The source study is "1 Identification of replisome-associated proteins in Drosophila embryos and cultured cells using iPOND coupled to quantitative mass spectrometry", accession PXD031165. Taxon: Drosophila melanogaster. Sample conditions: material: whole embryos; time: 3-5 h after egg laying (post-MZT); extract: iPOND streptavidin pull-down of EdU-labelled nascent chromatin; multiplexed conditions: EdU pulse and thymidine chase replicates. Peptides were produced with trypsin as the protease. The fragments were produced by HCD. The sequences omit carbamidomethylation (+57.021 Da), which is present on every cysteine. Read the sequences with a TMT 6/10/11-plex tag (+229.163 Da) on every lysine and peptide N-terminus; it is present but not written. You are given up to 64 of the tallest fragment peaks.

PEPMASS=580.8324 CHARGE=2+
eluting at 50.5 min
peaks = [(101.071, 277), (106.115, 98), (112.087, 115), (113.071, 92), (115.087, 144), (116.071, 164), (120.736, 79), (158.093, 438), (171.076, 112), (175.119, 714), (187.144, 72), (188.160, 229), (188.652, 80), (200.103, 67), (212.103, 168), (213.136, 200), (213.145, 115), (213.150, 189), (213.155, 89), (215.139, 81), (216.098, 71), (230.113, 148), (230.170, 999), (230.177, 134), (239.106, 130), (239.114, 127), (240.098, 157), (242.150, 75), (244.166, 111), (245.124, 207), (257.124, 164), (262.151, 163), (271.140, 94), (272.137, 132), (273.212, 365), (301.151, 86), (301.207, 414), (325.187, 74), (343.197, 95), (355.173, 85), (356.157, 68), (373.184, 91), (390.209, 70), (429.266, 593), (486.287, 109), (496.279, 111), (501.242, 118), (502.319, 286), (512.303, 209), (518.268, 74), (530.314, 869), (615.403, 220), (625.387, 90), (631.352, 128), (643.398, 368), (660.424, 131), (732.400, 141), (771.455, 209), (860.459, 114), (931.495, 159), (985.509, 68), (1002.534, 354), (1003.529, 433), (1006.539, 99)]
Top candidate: AQTLQQSR
Est. probability: 99%
Next best: none
Modifications: only the fixed ones
Chemical formula: C45[13C]4H86N15[15N]O16
Theoretical neutral mass: 1159.6512 Da
Precursor mass error: -0.8 ppm
Explained intensity: 66%
Backbone bonds with an ion: 7 of 7
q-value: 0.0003
Cleavage: one end was not made by the enzyme
Order not fixed by the main ion series: none
Interpreted peaks: tag ion at 230.17, b3 at 530.31, y1 at 175.12, b2 at 429.27, y1-NH3 at 158.09, b1 at 301.21, b4 at 643.40, a1 at 273.21, a3 at 502.32, immonium Q at 101.07, a4 at 615.40, b3-H2O at 512.30, b5 at 771.46, y2-NH3 at 245.12, int. QT-H2O at 212.10, int. QQ at 257.12, y2 at 262.15, int. QT at 230.11, y6 at 732.40, y5 at 631.35, y4-NH3 at 501.24, immonium R-NH3 at 112.09, y7 at 860.46, int. QTL at 343.20, y3-NH3 at 373.18, b4-H2O at 625.39, int. TL at 215.14, int. LQ at 242.15, y4 at 518.27, int. QTL-H2O at 325.19, int. TL-CO at 187.14, int. QS at 216.10, y3 at 390.21